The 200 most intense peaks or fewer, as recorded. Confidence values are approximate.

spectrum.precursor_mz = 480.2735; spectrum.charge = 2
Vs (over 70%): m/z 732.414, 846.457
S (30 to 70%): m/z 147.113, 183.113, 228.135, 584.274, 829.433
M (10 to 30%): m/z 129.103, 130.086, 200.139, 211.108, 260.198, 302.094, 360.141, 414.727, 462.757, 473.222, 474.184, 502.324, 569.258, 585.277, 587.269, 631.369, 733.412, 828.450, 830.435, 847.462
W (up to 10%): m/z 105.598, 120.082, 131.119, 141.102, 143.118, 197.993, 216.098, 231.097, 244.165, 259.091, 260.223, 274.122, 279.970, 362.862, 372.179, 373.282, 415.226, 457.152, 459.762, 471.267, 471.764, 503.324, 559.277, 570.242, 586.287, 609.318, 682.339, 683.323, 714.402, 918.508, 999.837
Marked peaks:
y1-H2O	129.103
y1-NH3	130.086
y1	147.113
a2	200.139
b2-NH3	211.108
internal-NT	216.098
b2	228.135
internal-TE	231.097
internal-EE	259.091
y2	260.198
internal-TEE	360.141
internal-EEI	372.179
y3	373.282
y7-H2O^2	414.727
y7-H2O^2+i	415.226
precursor-H2O^2	471.267
precursor-H2O^2+i	471.764
internal-TEEI	473.222
internal-NTEE	474.184
y4	502.324
y4+i	503.324
a5	559.277
b5-H2O	569.258
b5-NH3	570.242
b5	587.269
y5	631.369
b6-H2O	682.339
b6-NH3	683.323
y6-H2O	714.402
y6	732.414
y6+i	733.412
y7-H2O	828.450
y7-NH3	829.433
y7-NH3+i	830.435
y7	846.457
y7+i	847.462
Putative peptide: LNTEEIIK
Confidence: very high, 99%
Other possibilities: none in contention
Chemical formula: C42H74N10O15 | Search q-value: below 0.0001 | Protein: 2,3,4,5-tetrahydropyridine-2,6-dicarboxylate N-acetyltransferase (dapH, A0A3Q8CT70) | Location: 4-11 | Protein's organism: Liquorilactobacillus hordei | Neutral mass: 958.532 Da | Stretches of unproven order: none

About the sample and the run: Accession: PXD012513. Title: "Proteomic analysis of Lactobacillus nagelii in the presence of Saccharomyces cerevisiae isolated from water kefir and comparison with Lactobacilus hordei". Experimental condition: organism: Liquorilactobacillus hordei; strain: TMW 1.1822; material: whole culture cells; treatment: none (single culture); time: 10 hour; medium: water kefir medium. The digestion used trypsin. The peptide ions were fragmented by HCD; the mass spectrometer was Q Exactive HF.